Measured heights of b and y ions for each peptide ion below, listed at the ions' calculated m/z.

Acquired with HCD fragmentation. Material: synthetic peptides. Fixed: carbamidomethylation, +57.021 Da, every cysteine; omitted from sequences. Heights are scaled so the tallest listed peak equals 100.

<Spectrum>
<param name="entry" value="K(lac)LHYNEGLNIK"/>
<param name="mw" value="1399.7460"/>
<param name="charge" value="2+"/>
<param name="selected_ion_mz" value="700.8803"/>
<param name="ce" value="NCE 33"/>
<mzs>147.113 260.197 314.207 374.240 429.211 451.266 457.722 487.324 544.280 544.345 571.285 600.822 614.330 673.388 728.373 787.431 857.415 914.437 950.494 1027.521 1087.553 1141.564 1200.637 1254.648</mzs>
<intensities>60 33 14 31 2 63 18 4 100 15 3 10 17 11 11 36 19 51 68 46 53 66 8 8</intensities>
<assignment>"y1" "y2" "b2" "y3" "b6 2+" "b3" "b7 2+" "y4" "y9 2+" "y5" "b9 2+" "y10 2+" "b4" "y6" "b5" "y7" "b6" "b7" "y8" "b8" "y9" "b9" "y10" "b10"</assignment>
</Spectrum>

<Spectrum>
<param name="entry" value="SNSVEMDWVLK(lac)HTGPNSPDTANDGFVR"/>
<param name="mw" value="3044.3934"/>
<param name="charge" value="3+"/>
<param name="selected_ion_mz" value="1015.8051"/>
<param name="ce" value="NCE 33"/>
<mzs>175.119 202.082 274.187 289.114 388.183 440.220 478.277 517.225 546.259 589.775 593.304 648.266 695.323 707.347 774.358 778.384 842.887 879.432 934.436 942.945 949.372 994.459 999.487 1049.022 1091.512 1142.061 1161.525 1178.544 1199.575 1265.095 1292.587 1313.080 1329.616 1389.639 1422.667 1446.661 1547.708 1684.767 1884.883 1997.968</mzs>
<intensities>26 78 4 60 8 5 100 10 5 3 9 4 5 18 4 15 40 62 10 24 3 12 22 17 79 24 3 30 15 14 8 3 21 35 4 63 52 28 6 3</intensities>
<assignment>"y1" "b2" "y2" "b3" "b4" "y8 2+" "y4" "b5" "y10 2+" "y11 2+" "y5" "b6" "y13 2+" "y6" "y15 2+" "y7" "y16 2+" "y8" "b16 2+" "y17 2+" "b8" "y9" "y18 2+" "y19 2+" "y10" "y20 2+" "b10" "y11" "y21 2+" "y22 2+" "y12" "b24 2+" "y23 2+" "y13" "y25 2+" "y14" "y15" "y16" "y17" "y18"</assignment>
</Spectrum>

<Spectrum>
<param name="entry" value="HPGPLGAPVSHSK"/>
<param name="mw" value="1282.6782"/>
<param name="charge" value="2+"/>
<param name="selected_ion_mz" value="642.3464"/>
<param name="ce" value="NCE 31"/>
<mzs>147.113 234.145 235.119 292.140 371.204 458.236 496.780 525.291 525.778 557.304 559.299 569.294 573.817 654.357 782.416 913.489 992.552 1049.574 1146.627</mzs>
<intensities>14 9 100 13 12 6 6 5 14 1 9 9 26 37 22 11 10 70 17</intensities>
<assignment>"y1" "y2" "b2" "b3" "y3" "y4" "y10 2+" "y11 2+" "b11 2+" "y5" "b6" "b12 2+" "y12 2+" "y6" "y8" "b10" "y10" "y11" "y12"</assignment>
</Spectrum>

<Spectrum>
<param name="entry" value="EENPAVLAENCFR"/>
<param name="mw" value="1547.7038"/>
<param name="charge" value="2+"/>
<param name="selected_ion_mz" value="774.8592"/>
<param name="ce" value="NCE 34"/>
<mzs>175.119 259.092 322.187 373.135 470.188 541.225 588.795 596.261 640.294 725.304 753.378 796.341 909.425 1008.493 1079.530 1176.583 1290.626</mzs>
<intensities>68 19 4 8 6 6 5 16 4 16 22 67 100 77 19 58 8</intensities>
<assignment>"y1" "b2" "y2" "b3" "b4" "b5" "y10 2+" "y4" "b6" "y5" "b7" "y6" "y7" "y8" "y9" "y10" "y11"</assignment>
</Spectrum>

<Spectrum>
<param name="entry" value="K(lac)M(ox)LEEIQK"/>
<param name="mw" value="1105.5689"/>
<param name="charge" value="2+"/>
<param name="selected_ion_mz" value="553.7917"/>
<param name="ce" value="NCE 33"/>
<mzs>147.113 259.153 275.171 348.159 388.255 461.243 517.298 590.285 646.341 719.328 759.425 832.412 906.460</mzs>
<intensities>62 4 26 39 21 18 24 18 31 36 100 10 26</intensities>
<assignment>"y1" "y4 2+" "y2" "b2" "y3" "b3" "y4" "b4" "y5" "b5" "y6" "b6" "y7"</assignment>
</Spectrum>

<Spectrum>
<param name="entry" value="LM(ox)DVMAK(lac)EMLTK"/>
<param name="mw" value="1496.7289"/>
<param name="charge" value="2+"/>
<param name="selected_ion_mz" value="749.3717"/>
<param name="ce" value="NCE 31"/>
<mzs>147.113 248.160 261.127 361.245 376.154 411.225 475.222 492.285 503.733 606.263 621.328 676.319 677.300 821.444 877.416 892.481 1006.458 1023.521 1122.590 1237.617</mzs>
<intensities>43 39 53 11 68 3 30 24 5 3 16 1 1 19 8 55 1 100 11 75</intensities>
<assignment>"y1" "y2" "b2" "y3" "b3" "y6 2+" "b4" "y4" "b8 2+" "b5" "y5" "b11 2+" "b6" "y6" "b7" "y7" "b8" "y8" "y9" "y10"</assignment>
</Spectrum>

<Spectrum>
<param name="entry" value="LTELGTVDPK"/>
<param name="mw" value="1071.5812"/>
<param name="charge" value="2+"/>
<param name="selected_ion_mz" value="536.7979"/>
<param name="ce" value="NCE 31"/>
<mzs>147.113 215.139 244.166 308.669 344.182 359.193 365.211 458.261 480.256 514.287 559.309 615.335 616.330 714.403 729.414 829.430 858.457 959.504</mzs>
<intensities>47 38 100 1 10 14 12 6 38 3 13 18 42 17 26 2 13 10</intensities>
<assignment>"y1" "b2" "y2" "y6 2+" "b3" "y3" "y7 2+" "y4" "y9 2+" "b5" "y5" "b6" "y6" "b7" "y7" "b8" "y8" "y9"</assignment>
</Spectrum>

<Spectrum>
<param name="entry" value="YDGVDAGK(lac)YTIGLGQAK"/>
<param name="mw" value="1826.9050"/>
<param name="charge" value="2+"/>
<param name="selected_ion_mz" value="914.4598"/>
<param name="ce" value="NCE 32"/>
<mzs>147.113 218.150 279.098 336.119 346.208 403.230 435.187 516.314 550.214 573.336 621.251 628.296 678.273 686.420 741.859 787.467 841.407 950.531 1150.647 1207.668 1278.705 1393.732 1425.690 1482.711 1549.822 1664.849</mzs>
<intensities>24 16 43 84 8 36 11 19 5 100 12 2 6 39 1 39 2 62 10 51 7 49 2 1 6 1</intensities>
<assignment>"y1" "y2" "b2" "b3" "y3" "y4" "b4" "y5" "b5" "y6" "b6" "b11 2+" "b7" "y7" "b14 2+" "y8" "b16 2+" "y9" "y10" "y11" "y12" "y13" "b13" "b14" "y15" "y16"</assignment>
</Spectrum>

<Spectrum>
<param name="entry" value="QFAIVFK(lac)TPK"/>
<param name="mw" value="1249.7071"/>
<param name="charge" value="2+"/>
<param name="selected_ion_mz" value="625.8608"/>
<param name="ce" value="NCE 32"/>
<mzs>147.113 244.166 276.134 345.213 346.703 347.171 396.237 460.255 504.282 545.329 559.324 692.398 791.466 904.550 975.587 1007.556 1122.656</mzs>
<intensities>21 72 28 40 1 42 4 5 2 18 4 79 100 34 52 1 7</intensities>
<assignment>"y1" "y2" "b2" "y3" "y5 2+" "b3" "y6 2+" "b4" "b8 2+" "y4" "b5" "y5" "y6" "y7" "y8" "b8" "y9"</assignment>
</Spectrum>